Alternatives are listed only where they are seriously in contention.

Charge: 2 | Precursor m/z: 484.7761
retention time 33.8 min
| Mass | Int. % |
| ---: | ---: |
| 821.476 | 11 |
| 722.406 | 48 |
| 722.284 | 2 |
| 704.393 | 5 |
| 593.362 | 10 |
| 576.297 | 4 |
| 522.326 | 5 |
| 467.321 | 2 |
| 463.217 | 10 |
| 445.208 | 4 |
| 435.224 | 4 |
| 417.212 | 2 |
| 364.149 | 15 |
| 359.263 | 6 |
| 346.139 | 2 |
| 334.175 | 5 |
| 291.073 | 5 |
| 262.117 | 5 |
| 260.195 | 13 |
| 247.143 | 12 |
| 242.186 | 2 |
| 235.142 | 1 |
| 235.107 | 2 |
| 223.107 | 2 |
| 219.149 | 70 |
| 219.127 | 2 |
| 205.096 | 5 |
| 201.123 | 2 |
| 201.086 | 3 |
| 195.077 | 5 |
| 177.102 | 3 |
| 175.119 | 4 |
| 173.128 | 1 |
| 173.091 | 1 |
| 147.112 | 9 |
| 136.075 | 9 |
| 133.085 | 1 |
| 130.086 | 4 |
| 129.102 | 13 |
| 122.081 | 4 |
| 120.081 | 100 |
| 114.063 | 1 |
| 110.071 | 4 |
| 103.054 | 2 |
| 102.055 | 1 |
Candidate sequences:
  FVEAYVLK	0.99
Modifications: none
Formula: C48H73N9O12
Calculated monoisotopic mass: 967.5379 Da
Mass error: -0.2 ppm
From protein: 23S rRNA (guanosine-2'-O-)-methyltransferase RlmB (rlmB, Q9KNY2)
Location: 23-30
Measured neutral mass: 967.538 Da
Residues whose order the peaks leave open: none
Peak annotations:
- 147.11: y1
- 260.20: y2
- 359.26: y3
- 522.33: y4
- 593.36: y5
- 722.41: y6
- 821.48: y7
- 247.14: b2
- 129.10: y1-18
- 130.09: y1-17
- 242.19: y2-18
- 704.39: y6-18
- 219.15: a2
- 173.09: int(EA-28)
- 201.09: int(EA)
- 235.11: int(AY)
- 334.18: int(AYV)
- 346.14: int(EAY-18)
- 364.15: int(EAY)
- 463.22: int(VEAY)
- 102.06: imm E
- 120.08: imm F
- 136.08: imm Y

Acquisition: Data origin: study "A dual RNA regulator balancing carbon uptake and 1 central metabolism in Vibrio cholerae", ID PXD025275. The biological material was derived from Vibrio cholerae O1 biovar El Tor str. N16961. Sample conditions: material: cell lysate immunoprecipitate; genotype: wild type with empty vector control; treatment: anti-FLAG pull-down; medium: LB; time: mid-log phase. Proteins were proteolysed with trypsin. Acquisition: HCD on Q Exactive Plus.